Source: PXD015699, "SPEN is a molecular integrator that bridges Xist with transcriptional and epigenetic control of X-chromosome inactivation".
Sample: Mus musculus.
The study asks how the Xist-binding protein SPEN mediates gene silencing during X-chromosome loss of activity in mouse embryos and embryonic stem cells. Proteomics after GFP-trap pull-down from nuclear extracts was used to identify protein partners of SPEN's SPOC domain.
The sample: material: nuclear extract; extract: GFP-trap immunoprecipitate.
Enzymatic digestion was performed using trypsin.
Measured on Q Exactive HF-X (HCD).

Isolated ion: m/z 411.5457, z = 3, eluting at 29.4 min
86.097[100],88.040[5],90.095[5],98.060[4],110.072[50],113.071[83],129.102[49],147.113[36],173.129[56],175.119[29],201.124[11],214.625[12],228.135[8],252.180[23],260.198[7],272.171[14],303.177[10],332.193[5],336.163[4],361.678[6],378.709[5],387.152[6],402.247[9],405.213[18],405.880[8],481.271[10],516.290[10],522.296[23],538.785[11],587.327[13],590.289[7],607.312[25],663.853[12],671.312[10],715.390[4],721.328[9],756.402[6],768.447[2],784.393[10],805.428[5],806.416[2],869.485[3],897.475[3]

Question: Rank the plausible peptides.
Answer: STESLQANVQR (confidence 99%)

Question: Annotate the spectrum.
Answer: 175.119: y1+; 303.177: y2+; 402.247: y3+; 516.290: y4+; 587.327: y5+; 715.390: y6+; 387.152: b4-H2O+; 86.097: imm. L/I

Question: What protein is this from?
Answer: Large ribosomal subunit protein eL13 (Rpl13, P47963), residues 106 to 116.

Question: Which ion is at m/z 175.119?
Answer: Identity of m/z 175.119: y1+ - the last residue (R), charge 1+.

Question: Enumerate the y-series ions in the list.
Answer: y1, y2, y3, y4, y5 and y6.